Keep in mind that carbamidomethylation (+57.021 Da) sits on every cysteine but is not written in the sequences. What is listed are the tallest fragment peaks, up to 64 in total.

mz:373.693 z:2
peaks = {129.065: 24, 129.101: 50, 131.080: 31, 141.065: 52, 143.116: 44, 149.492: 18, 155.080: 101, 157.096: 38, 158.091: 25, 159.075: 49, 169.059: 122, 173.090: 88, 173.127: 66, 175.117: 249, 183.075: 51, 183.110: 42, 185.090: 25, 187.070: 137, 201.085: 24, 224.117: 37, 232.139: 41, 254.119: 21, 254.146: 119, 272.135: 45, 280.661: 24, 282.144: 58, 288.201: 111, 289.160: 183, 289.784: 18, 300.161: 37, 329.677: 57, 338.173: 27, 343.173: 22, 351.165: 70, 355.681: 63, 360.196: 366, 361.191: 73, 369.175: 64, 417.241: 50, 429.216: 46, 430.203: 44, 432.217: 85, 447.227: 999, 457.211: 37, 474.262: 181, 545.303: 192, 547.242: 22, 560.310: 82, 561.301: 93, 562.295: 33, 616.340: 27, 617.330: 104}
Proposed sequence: EGLSANR
Confidence: near certain
Chemical formula: C29H51N11O12 | Calculated mass: 745.3719 Da | Bonds covered: 6 of 6 | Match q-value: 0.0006
What each peak is:
175.117 y1
289.160 y2
360.196 y3
447.227 y4
224.117 y4++
560.310 y5
280.661 y5++
617.330 y6
187.070 b2
158.091 y1-NH3
272.135 y2-NH3
343.173 y3-NH3
429.216 y4-H2O
430.203 y4-NH3
300.161 y6-H2O++
169.059 b2-H2O
282.144 b3-H2O
369.175 b4-H2O
159.075 a2

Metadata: The sample was digested using trypsin. Spectra from Orbitrap Exploris 480, fragmentation method HCD.